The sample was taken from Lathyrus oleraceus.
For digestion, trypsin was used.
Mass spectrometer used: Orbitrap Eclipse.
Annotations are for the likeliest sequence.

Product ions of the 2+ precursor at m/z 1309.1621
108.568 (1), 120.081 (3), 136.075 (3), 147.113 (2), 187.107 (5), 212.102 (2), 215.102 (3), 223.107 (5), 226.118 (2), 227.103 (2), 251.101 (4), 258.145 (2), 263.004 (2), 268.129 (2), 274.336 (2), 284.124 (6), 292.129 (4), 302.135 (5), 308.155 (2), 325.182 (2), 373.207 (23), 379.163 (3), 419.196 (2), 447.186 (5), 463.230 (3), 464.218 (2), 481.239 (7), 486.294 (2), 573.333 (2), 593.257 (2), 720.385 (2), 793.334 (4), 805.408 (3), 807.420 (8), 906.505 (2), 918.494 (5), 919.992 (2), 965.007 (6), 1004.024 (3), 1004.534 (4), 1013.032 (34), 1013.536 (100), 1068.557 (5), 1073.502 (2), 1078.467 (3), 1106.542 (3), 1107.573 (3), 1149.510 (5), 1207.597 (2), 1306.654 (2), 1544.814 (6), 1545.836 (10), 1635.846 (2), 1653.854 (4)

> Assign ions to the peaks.
y1 = 147.113, y3 = 373.207, y4 = 486.294, y5 = 573.333, y6 = 720.385, y7 = 807.420, y8 = 906.505, y10 = 1107.573, y14 = 1544.814, y19++ = 1013.032, b2 = 215.102, b3 = 302.135, b5 = 593.257, b10 = 1073.502, y2-H2O = 258.145, y19-H2O++ = 1004.024, y19-NH3++ = 1004.534, y20-NH3++ = 1068.557, b3-H2O = 284.124, b4-H2O = 447.186, a2 = 187.107, int(PN) = 212.102, int(SY-CO) = 223.107, int(QP) = 226.118, int(PE) = 227.103, int(SY) = 251.101, int(YQ) = 292.129, int(SYQ) = 379.163, int(PPGTQ) = 481.239, imm(F) = 120.081, imm(Y) = 136.075

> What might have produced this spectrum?
DVSYQPPGTQPNLLNSVSFSLPEK
Assignment confidence: very high, 99%

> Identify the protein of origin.
ABC transporter I member 11 (KIW84_035469, A0A9D4Y1D5, Pisum sativum), residues 70 to 93.

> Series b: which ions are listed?
b2, b3, b5 and b10.